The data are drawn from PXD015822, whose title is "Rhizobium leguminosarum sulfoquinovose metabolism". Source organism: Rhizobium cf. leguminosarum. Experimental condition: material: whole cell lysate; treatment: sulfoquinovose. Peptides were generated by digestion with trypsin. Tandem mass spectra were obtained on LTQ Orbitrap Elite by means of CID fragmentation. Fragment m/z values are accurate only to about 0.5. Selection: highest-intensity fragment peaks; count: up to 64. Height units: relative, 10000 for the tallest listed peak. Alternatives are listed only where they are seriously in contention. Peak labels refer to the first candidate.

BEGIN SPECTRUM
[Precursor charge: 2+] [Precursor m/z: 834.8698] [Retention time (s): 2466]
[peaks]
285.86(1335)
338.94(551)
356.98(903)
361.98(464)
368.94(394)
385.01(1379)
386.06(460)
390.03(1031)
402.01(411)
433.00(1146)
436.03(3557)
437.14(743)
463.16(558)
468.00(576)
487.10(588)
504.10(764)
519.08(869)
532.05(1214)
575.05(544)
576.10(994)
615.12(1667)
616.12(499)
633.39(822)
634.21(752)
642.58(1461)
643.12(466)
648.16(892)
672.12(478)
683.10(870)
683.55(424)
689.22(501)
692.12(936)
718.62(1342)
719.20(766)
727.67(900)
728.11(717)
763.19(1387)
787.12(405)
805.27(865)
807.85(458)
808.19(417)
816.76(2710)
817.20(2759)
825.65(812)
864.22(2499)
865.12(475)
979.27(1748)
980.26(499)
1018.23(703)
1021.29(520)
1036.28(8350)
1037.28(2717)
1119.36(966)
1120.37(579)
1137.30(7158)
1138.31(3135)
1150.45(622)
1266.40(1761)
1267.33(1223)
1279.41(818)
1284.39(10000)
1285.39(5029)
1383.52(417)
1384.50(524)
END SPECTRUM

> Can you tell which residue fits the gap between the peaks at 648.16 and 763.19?
The step is 115.03; aspartate (D) has residue mass 115.03 and matches it.

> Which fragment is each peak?
y(4) 390.03, y(5) +E 519.08, y(6) +E 648.16, y(7) +D 763.19, y(8) +T 864.22, y(8)(2+) 433.00, y(9) +D 979.27, y(10) +G 1036.28, y(11) +T 1137.30, y(12) +F 1284.39, y(12)(2+) 642.58, y(13) +V 1383.52, y(13)(2+) 692.12, y(14)(2+) +A 727.67, b(3) +VDA 285.86, b(4) +V 385.01, b(5) +F 532.05, b(8) +TGD 805.27, b(10) +TD 1021.29, b(11) +E 1150.45, b(12) +E 1279.41, y(10)-18 1018.23, y(11)-18 1119.36, y(12)-18 1266.40, b(6)-18 615.12, b(7)-18 672.12, b(8)-18 787.12, a(4) 356.98, a(5) 504.10, precursor-18(2+) 825.65, b(4)+i 386.06, y(8)+i 865.12, y(9)+i 980.26, y(10)+i 1037.28, y(11)+i 1138.31, y(12)+i 1285.39

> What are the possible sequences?
1. VDAVFTGDTDEEGTGR: 99%

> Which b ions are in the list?
b3, b4, b5, b8, b10, b11 and b12.

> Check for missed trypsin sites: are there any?
It has none.